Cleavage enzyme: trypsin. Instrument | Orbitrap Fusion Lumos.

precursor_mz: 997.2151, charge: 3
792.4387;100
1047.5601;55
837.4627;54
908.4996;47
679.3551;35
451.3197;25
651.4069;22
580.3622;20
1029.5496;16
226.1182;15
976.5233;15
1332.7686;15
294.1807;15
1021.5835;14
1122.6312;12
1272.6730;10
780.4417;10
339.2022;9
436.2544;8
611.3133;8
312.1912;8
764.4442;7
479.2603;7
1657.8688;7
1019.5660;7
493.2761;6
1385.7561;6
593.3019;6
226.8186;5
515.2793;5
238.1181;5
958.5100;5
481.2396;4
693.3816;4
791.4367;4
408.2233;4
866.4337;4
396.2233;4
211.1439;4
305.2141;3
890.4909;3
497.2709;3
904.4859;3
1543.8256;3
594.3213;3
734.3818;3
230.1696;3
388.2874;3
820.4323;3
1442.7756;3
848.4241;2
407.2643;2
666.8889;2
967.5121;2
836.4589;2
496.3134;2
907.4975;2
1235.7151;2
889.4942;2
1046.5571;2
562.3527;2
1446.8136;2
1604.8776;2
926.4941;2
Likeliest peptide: [+304.2071]-MGWLPSAPQLGTNPLTIAGEAEK[+304.2071]
Certainty: high
Alternative assignments: none in contention
Mods: a TMTpro tag on the N-terminus and a TMTpro tag on K23
Molecular formula: C122[13C]14H219N29[15N]4O39S
Calculated mass: 2988.6240 Da
Error: -0.2 ppm
Intensity explained: 86%
Bond coverage: 20 of 22
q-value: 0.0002
Observed mass: 2988.623 Da
Matched peaks:
ion	m/z
internal LP	211.1439
internal PQ	226.1182
internal PLT-H2O	294.1807
tag ion	305.2141
internal PLT	312.1912
internal PQL	339.2022
internal PQLG	396.2233
b1	436.2544
y1	451.3197
internal PSAPQ	481.2396
b2	493.2761
internal PLTIA	496.3134
internal PQLGT	497.2709
y2-H2O	562.3527
y2	580.3622
internal PSAPQL	594.3213
internal PQLGTN	611.3133
y10++	666.8889
b3	679.3551
a4	764.4442
y4	780.4417
b4	792.4387
y5-NH3	820.4323
y5	837.4627
b5	889.4942
y6-H2O	890.4909
y6	908.4996
b6-H2O	958.5100
b6	976.5233
a7	1019.5660
y7	1021.5835
b7-H2O	1029.5496
b7	1047.5601
y8	1122.6312
y9	1235.7151
b9	1272.6730
y10	1332.7686
b10	1385.7561
b11	1442.7756
y11	1446.8136
b12	1543.8256
y13	1604.8776
b13	1657.8688